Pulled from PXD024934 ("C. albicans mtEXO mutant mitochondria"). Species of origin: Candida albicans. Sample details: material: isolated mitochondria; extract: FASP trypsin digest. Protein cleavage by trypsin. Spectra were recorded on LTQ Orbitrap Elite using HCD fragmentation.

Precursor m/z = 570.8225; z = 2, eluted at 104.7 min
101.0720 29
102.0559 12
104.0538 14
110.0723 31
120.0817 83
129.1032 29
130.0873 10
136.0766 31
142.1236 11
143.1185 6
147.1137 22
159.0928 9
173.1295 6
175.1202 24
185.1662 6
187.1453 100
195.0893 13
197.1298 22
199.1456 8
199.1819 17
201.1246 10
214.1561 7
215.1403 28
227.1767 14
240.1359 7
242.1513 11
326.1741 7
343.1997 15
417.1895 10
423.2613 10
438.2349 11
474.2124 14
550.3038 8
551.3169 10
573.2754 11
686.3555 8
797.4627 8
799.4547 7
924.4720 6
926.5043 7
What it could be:
1. LTEFVISGFK (99%)
PTMs: none | Elemental formula: C55H85N11O15 | Monoisotopic mass: 1139.6227 Da | Error: +6.8 ppm | Share of listed intensity explained: 52% | Bonds covered: 5 of 9 | Source protein: Uncharacterized protein (CAALFM_C104700CA, A0A1D8PDD4) | Position in protein: 209-218 | Organism: Candida albicans | Observed mass: 1139.630 Da | Residues the ladder does not order: L1-T2, F4-V5, S7-F9
Fragment annotation:
mz,ion
147.1137,y1 +K
438.2349,y4 +SGF
551.3169,y5 +I
797.4627,y7 +FV
926.5043,y8 +E
215.1403,b2 +LT
129.1032,y1-H2O
130.0873,y1-NH3
197.1298,b2-H2O
326.1741,b3-H2O
187.1453,a2
173.1295,IS-CO internal
201.1246,IS internal
102.0559,imm. E
120.0817,imm. F
Likely also present: TIQLLVGHNF, charge 2, m/z 571.33; its peaks: b3 343.1997, y3 417.1895, y4 474.2124, y7 799.4547